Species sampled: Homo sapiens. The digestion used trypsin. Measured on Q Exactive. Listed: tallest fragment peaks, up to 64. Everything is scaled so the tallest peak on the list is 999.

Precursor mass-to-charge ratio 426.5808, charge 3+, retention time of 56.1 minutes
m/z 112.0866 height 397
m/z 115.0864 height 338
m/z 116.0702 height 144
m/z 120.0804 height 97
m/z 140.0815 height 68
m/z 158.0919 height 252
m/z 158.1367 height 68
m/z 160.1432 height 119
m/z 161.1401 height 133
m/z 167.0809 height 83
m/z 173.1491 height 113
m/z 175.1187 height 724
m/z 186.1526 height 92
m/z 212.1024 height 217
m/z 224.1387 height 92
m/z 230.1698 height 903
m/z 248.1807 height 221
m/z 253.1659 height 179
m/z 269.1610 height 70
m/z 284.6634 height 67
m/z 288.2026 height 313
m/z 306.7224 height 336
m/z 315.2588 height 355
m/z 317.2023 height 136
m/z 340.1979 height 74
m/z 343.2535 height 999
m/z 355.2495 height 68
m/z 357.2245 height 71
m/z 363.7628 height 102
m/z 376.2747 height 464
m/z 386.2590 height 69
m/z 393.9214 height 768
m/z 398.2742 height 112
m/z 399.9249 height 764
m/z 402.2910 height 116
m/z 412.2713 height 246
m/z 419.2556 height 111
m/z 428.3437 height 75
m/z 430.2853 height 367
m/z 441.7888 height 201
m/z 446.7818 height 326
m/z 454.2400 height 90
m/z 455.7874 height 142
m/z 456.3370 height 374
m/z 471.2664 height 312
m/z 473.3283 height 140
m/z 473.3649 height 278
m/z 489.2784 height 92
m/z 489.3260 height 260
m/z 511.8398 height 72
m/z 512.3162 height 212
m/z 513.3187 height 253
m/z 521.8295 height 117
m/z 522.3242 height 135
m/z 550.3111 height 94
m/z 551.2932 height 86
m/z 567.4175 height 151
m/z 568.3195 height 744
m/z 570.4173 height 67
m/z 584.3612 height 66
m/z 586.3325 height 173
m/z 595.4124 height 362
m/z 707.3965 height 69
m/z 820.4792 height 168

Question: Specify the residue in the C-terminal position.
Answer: R = arginine.

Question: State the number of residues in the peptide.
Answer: The peptide has 8 residues.

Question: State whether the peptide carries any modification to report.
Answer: Yes. To report: a TMT 6/10/11-plex tag on the N-terminus and phosphorylation on S6.

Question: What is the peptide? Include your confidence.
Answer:
1. [+229.1629]-LLRPNS[+79.9663]LR, firm

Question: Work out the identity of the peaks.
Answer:
112.0866,imm. R-17
158.0919,y1-17
175.1187,y1
212.1024,PN internal
230.1698,whole tag
284.6634,y5-98(2+)
288.2026,y2
306.7224,b3(2+)
315.2588,a1
343.2535,b1
355.2495,b4(2+)
357.2245,y3-98
393.9214,p-98(3+)
412.2713,b5(2+)
419.2556,y7-98(2+)
428.3437,a2
446.7818,b6-98(2+)
456.3370,b2
471.2664,y4-98
568.3195,y5-98
595.4124,b3-17